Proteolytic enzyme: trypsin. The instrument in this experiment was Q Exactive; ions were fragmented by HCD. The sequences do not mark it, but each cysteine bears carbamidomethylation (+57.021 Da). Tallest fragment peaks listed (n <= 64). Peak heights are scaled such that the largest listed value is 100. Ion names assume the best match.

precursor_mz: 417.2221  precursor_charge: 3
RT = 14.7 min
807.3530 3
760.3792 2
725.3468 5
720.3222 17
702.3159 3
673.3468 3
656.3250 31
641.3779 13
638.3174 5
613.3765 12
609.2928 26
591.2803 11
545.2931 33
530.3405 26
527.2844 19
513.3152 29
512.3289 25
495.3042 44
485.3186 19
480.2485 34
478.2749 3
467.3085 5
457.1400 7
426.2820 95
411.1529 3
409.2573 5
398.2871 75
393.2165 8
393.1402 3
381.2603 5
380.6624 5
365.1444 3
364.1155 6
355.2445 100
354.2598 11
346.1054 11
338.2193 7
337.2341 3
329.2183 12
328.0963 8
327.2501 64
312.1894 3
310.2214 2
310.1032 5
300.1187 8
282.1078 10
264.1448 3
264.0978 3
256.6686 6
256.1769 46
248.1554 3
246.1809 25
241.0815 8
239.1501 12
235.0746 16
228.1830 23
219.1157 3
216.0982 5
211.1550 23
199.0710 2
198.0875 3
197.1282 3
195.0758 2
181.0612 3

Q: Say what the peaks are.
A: internal-SQ-H2O 198.0875; internal-SQ 216.0982; a2 228.1830; internal-SM[+15.9949] 235.0746; b2-NH3 239.1501; y2 246.1809; b5-H2O^2+ 248.1554; b2 256.1769; a3 327.2501; y3-CH4SO 329.2183; b3-H2O 337.2341; b3-NH3 338.2193; internal-ESM[+15.9949]-H2O 346.1054; b3 355.2445; internal-ESM[+15.9949] 364.1155; y3 393.2165; a4 398.2871; b4-NH3 409.2573; b4 426.2820; y4 480.2485; a5 485.3186; b5-H2O 495.3042; b5 513.3152; y5-CH4SO 545.2931; y5-H2O 591.2803; y5 609.2928; a6 613.3765; b6 641.3779; y6-CH4SO 673.3468; y6-NH3 720.3222; y7-CH4SO 760.3792; y7-NH3 807.3530

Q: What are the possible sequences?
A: RVVASQESM[+15.9949]VK
Probability correct: 99%